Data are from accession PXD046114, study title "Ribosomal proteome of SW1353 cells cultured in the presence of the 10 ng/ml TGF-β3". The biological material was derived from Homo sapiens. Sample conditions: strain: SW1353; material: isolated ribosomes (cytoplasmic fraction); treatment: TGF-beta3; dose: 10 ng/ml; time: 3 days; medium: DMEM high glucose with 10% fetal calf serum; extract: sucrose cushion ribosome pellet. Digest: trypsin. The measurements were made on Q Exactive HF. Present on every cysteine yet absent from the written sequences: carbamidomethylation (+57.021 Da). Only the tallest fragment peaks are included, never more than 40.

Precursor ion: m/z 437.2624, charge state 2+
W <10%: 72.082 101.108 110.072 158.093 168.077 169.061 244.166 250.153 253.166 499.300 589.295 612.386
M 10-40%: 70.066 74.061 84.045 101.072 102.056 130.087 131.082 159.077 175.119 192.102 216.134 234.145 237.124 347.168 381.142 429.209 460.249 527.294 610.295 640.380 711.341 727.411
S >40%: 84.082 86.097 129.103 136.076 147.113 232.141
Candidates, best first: {"LRQELSK": "60%", "IRQELSK": "30%"}
The sequence fits with Ile and with Leu.
Matched peaks for the leading candidate:
86.10 imm. L/I
129.10 y1-H2O
84.08 imm. K-NH3
147.11 y1
130.09 y1-NH3
527.29 b4
102.06 imm. E
234.15 y2
84.05 imm. E-H2O
640.38 b5
101.07 imm. Q
727.41 b6
216.13 y2-H2O
253.17 b2-NH3
499.30 a4
612.39 a5
101.11 imm. K